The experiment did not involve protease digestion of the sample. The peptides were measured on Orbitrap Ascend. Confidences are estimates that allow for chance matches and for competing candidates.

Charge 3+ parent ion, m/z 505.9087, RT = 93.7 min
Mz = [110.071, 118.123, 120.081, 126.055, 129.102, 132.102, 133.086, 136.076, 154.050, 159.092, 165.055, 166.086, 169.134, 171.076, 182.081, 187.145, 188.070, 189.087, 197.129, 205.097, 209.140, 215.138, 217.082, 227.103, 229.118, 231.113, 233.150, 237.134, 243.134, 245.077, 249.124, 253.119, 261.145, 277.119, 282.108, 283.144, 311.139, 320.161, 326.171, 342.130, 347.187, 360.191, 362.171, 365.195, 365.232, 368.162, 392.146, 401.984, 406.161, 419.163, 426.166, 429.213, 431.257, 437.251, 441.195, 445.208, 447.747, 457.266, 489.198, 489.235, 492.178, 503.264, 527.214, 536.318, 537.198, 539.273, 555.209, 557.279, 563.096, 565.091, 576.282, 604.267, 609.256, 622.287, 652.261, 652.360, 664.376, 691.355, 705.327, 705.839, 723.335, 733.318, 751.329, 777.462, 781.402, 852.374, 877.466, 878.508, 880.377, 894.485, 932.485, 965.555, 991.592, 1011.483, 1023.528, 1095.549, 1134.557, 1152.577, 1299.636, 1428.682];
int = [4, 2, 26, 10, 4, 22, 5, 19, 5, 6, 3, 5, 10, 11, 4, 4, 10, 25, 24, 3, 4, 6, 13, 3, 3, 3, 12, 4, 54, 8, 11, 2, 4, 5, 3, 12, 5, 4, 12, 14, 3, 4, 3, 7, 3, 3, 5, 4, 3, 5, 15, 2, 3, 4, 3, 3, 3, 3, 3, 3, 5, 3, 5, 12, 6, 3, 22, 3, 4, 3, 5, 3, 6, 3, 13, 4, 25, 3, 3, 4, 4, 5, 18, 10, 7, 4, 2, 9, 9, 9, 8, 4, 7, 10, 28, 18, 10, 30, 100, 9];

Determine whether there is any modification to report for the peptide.
Modifications to report: none.

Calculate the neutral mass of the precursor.
Mass (neutral) 1514.704 Da, computed as (m/z − 1.00728) × 3.

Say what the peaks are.
imm F 120.081 | imm Y 136.076 | imm W 159.092 | a(2) 189.087 | y(1) 205.097 | b(2) 217.082 | y(2) 368.162 | int. EFE 406.161 | y(6)^2+ 447.747 | y(7)-18^2+ 503.264 | y(4) 652.360 | y(10)-18^2+ 705.839 | y(5) 781.402 | y(6)-17 877.466 | y(6) 894.485 | y(7) 1023.528 | y(8)-18 1134.557 | y(8) 1152.577 | y(9) 1299.636 | y(10) 1428.682

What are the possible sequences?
{"SEFEELERKYW": 0.99}

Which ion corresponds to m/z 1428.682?
m/z 1428.682 = y(10); the last 10 residues (EFEELERKYW), charge 1+.

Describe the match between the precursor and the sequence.
Referenced to the computed m/z of 505.9087, the error is +0.1 ppm.